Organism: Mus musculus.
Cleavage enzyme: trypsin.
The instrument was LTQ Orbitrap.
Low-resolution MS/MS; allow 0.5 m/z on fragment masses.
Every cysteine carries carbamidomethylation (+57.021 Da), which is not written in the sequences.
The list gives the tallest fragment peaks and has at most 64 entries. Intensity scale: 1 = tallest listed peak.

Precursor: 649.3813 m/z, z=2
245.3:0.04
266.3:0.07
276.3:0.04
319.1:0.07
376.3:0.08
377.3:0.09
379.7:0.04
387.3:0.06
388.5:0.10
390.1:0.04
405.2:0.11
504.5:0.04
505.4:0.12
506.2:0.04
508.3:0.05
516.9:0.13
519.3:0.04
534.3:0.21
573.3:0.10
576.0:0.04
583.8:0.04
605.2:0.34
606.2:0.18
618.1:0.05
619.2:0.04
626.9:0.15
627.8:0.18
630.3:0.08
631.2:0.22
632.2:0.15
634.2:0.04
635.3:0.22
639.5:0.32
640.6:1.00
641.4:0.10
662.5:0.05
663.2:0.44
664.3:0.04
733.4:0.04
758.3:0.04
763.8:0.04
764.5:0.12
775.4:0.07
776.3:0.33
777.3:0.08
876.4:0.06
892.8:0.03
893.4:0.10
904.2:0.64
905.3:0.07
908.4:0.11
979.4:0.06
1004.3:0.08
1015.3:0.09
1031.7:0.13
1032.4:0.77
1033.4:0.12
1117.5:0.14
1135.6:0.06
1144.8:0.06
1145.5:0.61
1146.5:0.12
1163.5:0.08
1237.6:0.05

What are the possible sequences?
R(+6)LEEELQQLK(+6), probability 0.99

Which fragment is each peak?
y2 266.3
b2 276.3
y3-H2O 376.3
a3 377.3
b3-H2O 387.3
b3 405.2
b4 534.3
b9++ 573.3
y5 635.3
precursor-H2O++ 640.6
b5 663.2
b5 isotope 664.3
b6-H2O 758.3
y6 764.5
b6 776.3
b6 isotope 777.3
y7 893.4
b7 904.2
b7 isotope 905.3
b8-NH3 1015.3
b8 1032.4
b8 isotope 1033.4
y9-H2O or a9 1117.5
y9 1135.6
b9 1145.5
b9 isotope 1146.5

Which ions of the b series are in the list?
b2, b3, b4, b5, b6, b7, b8 and b9.